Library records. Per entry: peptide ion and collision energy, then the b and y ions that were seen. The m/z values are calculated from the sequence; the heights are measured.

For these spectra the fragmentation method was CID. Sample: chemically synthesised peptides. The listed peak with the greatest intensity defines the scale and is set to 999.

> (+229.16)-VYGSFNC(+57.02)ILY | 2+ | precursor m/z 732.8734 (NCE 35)
	{1283.666, 53} = b9
	{1170.582, 999} = b8
	{1136.508, 210} = y9
	{1057.497, 158} = b7
	{897.467, 105} = b6
	{783.424, 105} = b5
	{682.323, 105} = y5
	{636.355, 53} = b4
	{568.280, 105} = y4
	{549.323, 53} = b3
	{492.302, 105} = b2
	{329.239, 263} = b1
	{295.165, 368} = y2

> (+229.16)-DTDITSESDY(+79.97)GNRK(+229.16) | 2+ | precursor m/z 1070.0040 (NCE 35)
	{1794.811, 170} = y13
	{1763.732, 120} = b13
	{1693.763, 50} = y12
	{1578.736, 519} = y11
	{1465.652, 120} = y10
	{1436.567, 40} = b10
	{1364.604, 120} = y9
	{1277.573, 50} = y8
	{1193.537, 999} = b9
	{1148.530, 300} = y7
	{1078.510, 20} = b8
	{1061.498, 150} = y6
	{991.478, 859} = b7
	{946.471, 899} = y5
	{897.909, 939} = y13^2
	{882.370, 120} = b13^2
	{862.436, 50} = b6
	{847.385, 50} = y12^2
	{789.872, 250} = y11^2
	{775.404, 170} = b5
	{733.330, 20} = y10^2
	{703.441, 140} = y4
	{682.806, 70} = y9^2
	{674.356, 190} = b4
	{646.420, 50} = y3
	{561.272, 899} = b3
	{532.377, 100} = y2
	{446.245, 90} = b2
	{376.276, 190} = y1
	{345.197, 190} = b1

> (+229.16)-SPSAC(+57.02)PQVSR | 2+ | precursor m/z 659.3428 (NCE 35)
	{1143.567, 80} = b9
	{1056.535, 80} = b8
	{1001.483, 999} = y9
	{957.466, 110} = b7
	{904.431, 60} = y8
	{817.398, 60} = y7
	{746.361, 70} = y6
	{732.355, 420} = b5
	{586.331, 140} = y5
	{572.324, 100} = b4
	{501.287, 70} = b3
	{361.219, 10} = y3
	{317.202, 280} = b1
	{262.151, 10} = y2

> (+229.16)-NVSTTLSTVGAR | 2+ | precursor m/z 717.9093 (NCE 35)
	{1260.700, 120} = b11
	{1189.663, 110} = b10
	{1132.641, 80} = b9
	{1091.605, 430} = y11
	{1033.573, 100} = b8
	{992.537, 999} = y10
	{932.525, 120} = b7
	{905.505, 240} = y9
	{845.493, 230} = b6
	{804.457, 210} = y8
	{732.409, 210} = b5
	{703.410, 190} = y7
	{631.361, 130} = b4
	{590.326, 150} = y6
	{530.314, 200} = b3
	{503.294, 60} = y5
	{443.282, 400} = b2
	{402.246, 70} = y4
	{344.213, 649} = b1
	{303.178, 50} = y3

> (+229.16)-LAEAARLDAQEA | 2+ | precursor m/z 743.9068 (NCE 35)
	{1268.716, 40} = b10
	{1144.559, 340} = y11
	{1140.657, 50} = b9
	{1073.522, 150} = y10
	{1069.620, 70} = b8
	{954.593, 20} = b7
	{944.480, 280} = y9
	{873.442, 80} = y8
	{841.509, 40} = b6
	{802.405, 40} = y7
	{699.383, 430} = b11^2
	{685.408, 799} = b5
	{646.304, 30} = y6
	{634.862, 500} = b10^2
	{614.371, 200} = b4
	{572.783, 30} = y11^2
	{570.832, 130} = b9^2
	{543.334, 320} = b3
	{537.265, 20} = y10^2
	{535.314, 999} = b8^2
	{533.220, 10} = y5
	{477.800, 40} = b7^2
	{472.743, 30} = y9^2
	{421.258, 120} = b6^2
	{414.291, 120} = b2
	{343.254, 180} = b1

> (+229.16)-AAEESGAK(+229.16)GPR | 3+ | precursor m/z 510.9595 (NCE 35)
	{901.542, 10} = y7
	{845.420, 30} = b7
	{814.510, 10} = y6
	{774.383, 310} = b6
	{757.488, 10} = y5
	{717.362, 60} = b5
	{678.880, 260} = b10^2
	{630.330, 709} = b4
	{615.836, 190} = y10^2
	{601.843, 599} = b8^2
	{580.317, 60} = y9^2
	{515.796, 60} = y8^2
	{501.287, 410} = b3
	{451.274, 999} = y7^2
	{407.758, 50} = y6^2
	{379.248, 40} = y5^2
	{372.244, 90} = b2
	{343.729, 30} = y4^2
	{329.193, 60} = y3
	{301.207, 70} = b1
	{272.172, 50} = y2
	{175.119, 80} = y1

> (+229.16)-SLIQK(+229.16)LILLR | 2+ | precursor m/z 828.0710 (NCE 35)
	{1481.023, 380} = b9
	{1367.939, 95} = b8
	{1338.940, 190} = y9
	{1254.855, 999} = b7
	{1225.856, 95} = y8
	{1141.771, 523} = b6
	{1112.772, 71} = y7
	{1028.687, 71} = b5
	{984.713, 119} = y6
	{741.015, 428} = b9^2
	{684.473, 738} = b8^2
	{671.429, 619} = b4
	{669.974, 71} = y9^2
	{627.931, 404} = b7^2
	{627.455, 48} = y5
	{613.432, 119} = y8^2
	{571.389, 214} = b6^2
	{556.889, 975} = y7^2
	{543.370, 166} = b3
	{514.847, 143} = b5^2
	{514.371, 309} = y4
	{492.860, 48} = y6^2
	{430.286, 119} = b2
	{401.287, 119} = y3
	{317.202, 71} = b1
	{314.231, 48} = y5^2
	{288.203, 24} = y2

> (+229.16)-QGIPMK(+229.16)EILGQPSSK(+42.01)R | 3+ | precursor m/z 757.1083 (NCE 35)
	{1741.983, 10} = y13
	{1653.976, 10} = b11
	{1355.812, 50} = b8
	{1156.632, 50} = y10
	{1113.685, 10} = b6
	{1048.103, 190} = b15^2
	{1027.589, 120} = y9
	{963.050, 70} = b14^2
	{956.548, 360} = y15^2
	{928.037, 60} = y14^2
	{919.534, 40} = b13^2
	{914.505, 220} = y8
	{876.018, 20} = b12^2
	{871.495, 909} = y13^2
	{827.492, 480} = b11^2
	{822.969, 50} = y12^2
	{801.421, 300} = y7
	{763.462, 80} = b10^2
	{744.400, 90} = y6
	{734.952, 999} = b9^2
	{678.410, 420} = b8^2
	{625.387, 50} = b4
	{621.868, 340} = b7^2
	{616.341, 270} = y5
	{578.820, 40} = y10^2
	{557.346, 130} = b6^2
	{528.334, 300} = b3
	{519.289, 10} = y4
	{457.756, 10} = y8^2
	{432.257, 20} = y3
	{415.250, 180} = b2
	{358.229, 80} = b1
	{345.224, 30} = y2

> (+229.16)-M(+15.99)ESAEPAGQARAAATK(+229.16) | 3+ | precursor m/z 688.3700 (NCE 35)
	{1146.530, 10} = b9
	{961.450, 20} = b7
	{917.573, 80} = y7
	{890.413, 10} = b6
	{844.417, 200} = b15^2
	{843.952, 100} = y15^2
	{793.360, 320} = b5
	{779.431, 170} = y14^2
	{758.375, 20} = b13^2
	{735.915, 120} = y13^2
	{722.856, 20} = b12^2
	{700.396, 40} = y12^2
	{690.435, 50} = y5
	{664.317, 30} = b4
	{635.875, 999} = y11^2
	{619.398, 100} = y4
	{593.280, 20} = b3
	{587.349, 10} = y10^2
	{551.830, 40} = y9^2
	{548.361, 90} = y3
	{523.319, 10} = y8^2
	{506.248, 80} = b2
	{477.323, 80} = y2
	{459.290, 30} = y7^2
	{423.772, 10} = y6^2
	{377.206, 40} = b1
	{376.276, 70} = y1